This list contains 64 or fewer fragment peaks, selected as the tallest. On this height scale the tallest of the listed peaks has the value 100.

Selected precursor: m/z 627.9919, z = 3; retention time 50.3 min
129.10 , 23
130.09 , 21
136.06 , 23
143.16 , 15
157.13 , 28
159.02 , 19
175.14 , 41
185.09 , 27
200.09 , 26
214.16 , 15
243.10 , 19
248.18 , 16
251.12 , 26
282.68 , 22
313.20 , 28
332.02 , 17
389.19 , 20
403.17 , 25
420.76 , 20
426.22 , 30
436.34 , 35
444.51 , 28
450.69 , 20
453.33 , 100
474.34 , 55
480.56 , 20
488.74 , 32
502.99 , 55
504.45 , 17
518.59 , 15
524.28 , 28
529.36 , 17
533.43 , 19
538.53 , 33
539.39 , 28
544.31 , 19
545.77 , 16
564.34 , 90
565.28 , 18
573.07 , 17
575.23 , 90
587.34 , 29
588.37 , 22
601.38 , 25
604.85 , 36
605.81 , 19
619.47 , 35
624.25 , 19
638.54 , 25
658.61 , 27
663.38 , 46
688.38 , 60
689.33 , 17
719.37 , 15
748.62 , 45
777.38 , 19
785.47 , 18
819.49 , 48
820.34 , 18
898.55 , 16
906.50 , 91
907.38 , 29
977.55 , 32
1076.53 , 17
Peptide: HINAQVNQASMTLAVER (0.99)
Modified residues: none
Formula: C78H132N26O26S
Calculated monoisotopic mass: 1880.9527 Da
Precursor error: +0.6 ppm
Cleavages seen: 13 of 16
Protein match: Ribonucleoside-diphosphate reductase (N4G62_02235, A0ABU5LLQ5)
Precursor neutral mass: 1880.954 Da
Residues the ladder does not order: H1-I2, N3-A4, V15-E16
Fragment matches: b8++ 453.33, y8 906.50, b5 564.34, y6 688.38, y4 474.34, y7 819.49, b6 663.38, y1 175.14, b4 436.34, y9 977.55, b9++ 488.74, y8 isotope 907.38, y5 587.34, y1-H2O 157.13, b2 251.12, y3 403.17, b5++ 282.68, b7++ 389.19, b7 777.38, b5 isotope 565.28, y7 isotope 820.34, y6 isotope 689.33

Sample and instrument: Species listed for the study: Rhizobium sp. Leaf68 and Sphingomonas sp. Leaf257. Enzyme: trypsin. Precursors were fragmented using HCD; instrument: Orbitrap Fusion. Expect fragment mass errors of up to 0.5 m/z.